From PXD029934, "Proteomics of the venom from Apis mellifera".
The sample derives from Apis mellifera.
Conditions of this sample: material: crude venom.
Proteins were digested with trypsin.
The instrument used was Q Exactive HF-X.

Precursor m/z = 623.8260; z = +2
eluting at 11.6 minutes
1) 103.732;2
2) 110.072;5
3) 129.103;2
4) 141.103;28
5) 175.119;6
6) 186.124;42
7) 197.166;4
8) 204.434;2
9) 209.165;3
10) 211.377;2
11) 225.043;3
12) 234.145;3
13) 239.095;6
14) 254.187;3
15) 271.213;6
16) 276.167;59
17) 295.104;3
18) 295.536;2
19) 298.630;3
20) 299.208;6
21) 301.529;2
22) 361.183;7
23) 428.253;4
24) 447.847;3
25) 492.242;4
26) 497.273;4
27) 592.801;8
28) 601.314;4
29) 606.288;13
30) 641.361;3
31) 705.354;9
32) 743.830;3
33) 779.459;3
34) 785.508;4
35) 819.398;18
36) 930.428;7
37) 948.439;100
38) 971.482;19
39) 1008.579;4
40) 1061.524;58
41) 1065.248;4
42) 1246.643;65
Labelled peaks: 175.119 = y1 +R, 276.167 = y2 +T, 492.242 = y4 +TD, 606.288 = y5 +N, 705.354 = y6 +V, 819.398 = y7 +N, 948.439 = y8 +E, 1061.524 = y9 +I, 299.208 = b2 +K(+57.02)I, 428.253 = b3 +E, 641.361 = b5 +NV, 971.482 = b8 +NTD, 930.428 = y8-H2O, 271.213 = a2, 1246.643 = precursor
Matches:
#1 K(+57.02)IENVNTDTR, probability 0.70
#2 (+57.02)-KIENVNTDTR, probability 0.20
From protein: Peptidyl-prolyl cis-trans isomerase (Ppib, A0A7M6UEA8)
Position in protein: 167-176
Neutral mass: 1245.637 Da